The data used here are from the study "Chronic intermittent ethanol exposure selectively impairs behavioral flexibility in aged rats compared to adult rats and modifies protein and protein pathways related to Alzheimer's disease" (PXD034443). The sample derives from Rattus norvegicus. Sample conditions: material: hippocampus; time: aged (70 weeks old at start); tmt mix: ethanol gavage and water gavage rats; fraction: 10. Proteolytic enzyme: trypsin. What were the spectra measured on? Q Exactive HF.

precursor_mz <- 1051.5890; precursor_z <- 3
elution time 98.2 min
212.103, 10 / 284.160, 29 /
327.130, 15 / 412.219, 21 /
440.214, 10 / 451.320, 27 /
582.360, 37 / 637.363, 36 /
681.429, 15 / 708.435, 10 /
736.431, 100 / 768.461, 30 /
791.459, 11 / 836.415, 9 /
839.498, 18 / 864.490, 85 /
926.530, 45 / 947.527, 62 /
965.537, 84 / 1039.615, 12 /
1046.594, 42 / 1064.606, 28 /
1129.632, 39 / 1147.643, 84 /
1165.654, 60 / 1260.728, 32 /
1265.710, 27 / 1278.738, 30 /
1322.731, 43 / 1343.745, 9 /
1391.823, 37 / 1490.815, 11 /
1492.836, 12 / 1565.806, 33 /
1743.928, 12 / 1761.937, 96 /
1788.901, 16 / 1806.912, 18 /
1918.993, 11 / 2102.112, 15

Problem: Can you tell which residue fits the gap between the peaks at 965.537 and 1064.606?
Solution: Subtraction gives 99.069, which matches the residue mass of valine (V) (99.068).

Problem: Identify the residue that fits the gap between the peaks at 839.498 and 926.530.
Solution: Gap: 87.032 | Match: serine (S) | Residue mass: 87.032

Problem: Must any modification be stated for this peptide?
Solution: Yes. On the peptide: a TMTpro tag on the N-terminus and a TMTpro tag on K26.

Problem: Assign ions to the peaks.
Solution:
327.130: int(PGDG)
440.214: int(PGDGI)
451.320: y_1+
582.360: y_2+
637.363: b_4+
681.429: y_3+
708.435: a_5+
736.431: b_5+
768.461: y_4+
839.498: y_5+
864.490: b_6+
926.530: y_6+
947.527: b_7-H2O+
965.537: b_7+
1039.615: y_7+
1046.594: b_8-H2O+
1064.606: b_8+
1147.643: b_9-H2O+
1165.654: b_9+
1260.728: b_10-H2O+
1265.710: y_9+
1278.738: b_10+
1322.731: y_10+
1391.823: b_11+
1492.836: y_12+
1743.928: y_15-H2O+
1761.937: y_15+

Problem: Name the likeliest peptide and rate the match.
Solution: (+304.21)-FAGGVQTVTLIPGDGIGPEISASVMK(+304.21)
ID confidence: secure, 99%

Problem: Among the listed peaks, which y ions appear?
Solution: y1, y2, y3, y4, y5, y6, y7, y9, y10, y12 and y15.

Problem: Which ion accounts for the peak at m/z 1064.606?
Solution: Peak m/z 1064.606 -> b_8+: the first 8 residues (FAGGVQTV), charge 1+.

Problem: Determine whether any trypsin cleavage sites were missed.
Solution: No missed cleavages.

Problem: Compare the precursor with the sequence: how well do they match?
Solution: The theoretical m/z is 1051.5889, which gives an error of +0.1 ppm.